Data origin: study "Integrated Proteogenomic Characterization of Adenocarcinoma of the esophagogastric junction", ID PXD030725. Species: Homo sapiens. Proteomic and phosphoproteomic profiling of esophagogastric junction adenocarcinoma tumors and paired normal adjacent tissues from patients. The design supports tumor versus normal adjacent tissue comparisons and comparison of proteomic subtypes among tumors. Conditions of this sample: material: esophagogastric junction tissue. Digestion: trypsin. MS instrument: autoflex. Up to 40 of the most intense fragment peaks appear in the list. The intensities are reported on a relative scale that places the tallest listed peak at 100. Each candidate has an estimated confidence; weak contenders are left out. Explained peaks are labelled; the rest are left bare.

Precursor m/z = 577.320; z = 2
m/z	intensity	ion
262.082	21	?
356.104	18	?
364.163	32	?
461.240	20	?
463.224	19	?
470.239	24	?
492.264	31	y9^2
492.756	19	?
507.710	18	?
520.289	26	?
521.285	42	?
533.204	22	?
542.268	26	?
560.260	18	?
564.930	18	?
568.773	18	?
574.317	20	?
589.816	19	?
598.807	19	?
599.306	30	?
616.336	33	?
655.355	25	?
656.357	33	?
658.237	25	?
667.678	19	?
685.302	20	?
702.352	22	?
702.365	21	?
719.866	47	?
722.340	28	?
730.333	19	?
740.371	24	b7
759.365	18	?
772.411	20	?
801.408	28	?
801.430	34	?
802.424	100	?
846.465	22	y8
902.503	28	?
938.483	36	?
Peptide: VAHADVFAPVK
How sure: 90%
Next best: none
Calculated mass: 1152.6291 Da
Explained intensity: 7%
Backbone bonds with an ion: 3 of 10
Protein: Chondroitin sulfate synthase 2 (CHPF, Q8IZ52)
Position in protein: 557-567
Organism: Homo sapiens
Neutral mass: 1152.625 Da